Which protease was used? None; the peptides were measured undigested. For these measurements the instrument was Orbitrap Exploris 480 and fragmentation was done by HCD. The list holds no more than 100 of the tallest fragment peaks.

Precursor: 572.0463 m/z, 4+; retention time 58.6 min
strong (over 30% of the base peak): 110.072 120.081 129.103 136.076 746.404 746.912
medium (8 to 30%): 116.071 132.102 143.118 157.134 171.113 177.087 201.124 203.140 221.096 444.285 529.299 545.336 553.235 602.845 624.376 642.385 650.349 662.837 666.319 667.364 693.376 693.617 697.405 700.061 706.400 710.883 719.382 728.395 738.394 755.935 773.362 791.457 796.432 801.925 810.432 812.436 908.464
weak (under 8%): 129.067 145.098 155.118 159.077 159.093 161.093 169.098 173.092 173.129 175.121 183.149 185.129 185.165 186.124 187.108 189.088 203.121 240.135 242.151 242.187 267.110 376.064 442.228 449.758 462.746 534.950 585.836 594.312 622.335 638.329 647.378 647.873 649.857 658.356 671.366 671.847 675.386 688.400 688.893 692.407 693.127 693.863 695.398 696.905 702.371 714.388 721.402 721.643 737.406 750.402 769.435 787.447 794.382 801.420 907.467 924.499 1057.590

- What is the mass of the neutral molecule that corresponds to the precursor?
  Subtract 1.00728 from the m/z and multiply the result by 4: 2284.156 Da.

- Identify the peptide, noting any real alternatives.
  1. [Acetyl]-SHQTGIQASEDVKEIFARAR - 0.99

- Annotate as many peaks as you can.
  {"imm(H)": 110.072, "imm(F)": 120.081, "y1": 175.121, "b2": 267.110, "y9^2+": 545.336, "b5": 553.235, "y10^2+": 602.845, "a6": 638.329, "y11-H2O^2+": 658.356, "b6": 666.319, "y11^2+": 667.364, "y12-NH3^2+": 702.371, "y12^2+": 710.883, "y19^3+": 719.382, "y13^2+": 746.404, "b7": 794.382, "y14-H2O^2+": 801.420, "y14-NH3^2+": 801.925, "y14^2+": 810.432}

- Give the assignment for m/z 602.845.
  That's y10^2+ at m/z 602.845, in other words the last 10 residues (DVKEIFARAR), charge 2+.

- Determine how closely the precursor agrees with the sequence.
  Against the calculated m/z of 572.0463, the error is 0.0 ppm.

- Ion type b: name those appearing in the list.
  b2, b5, b6 and b7.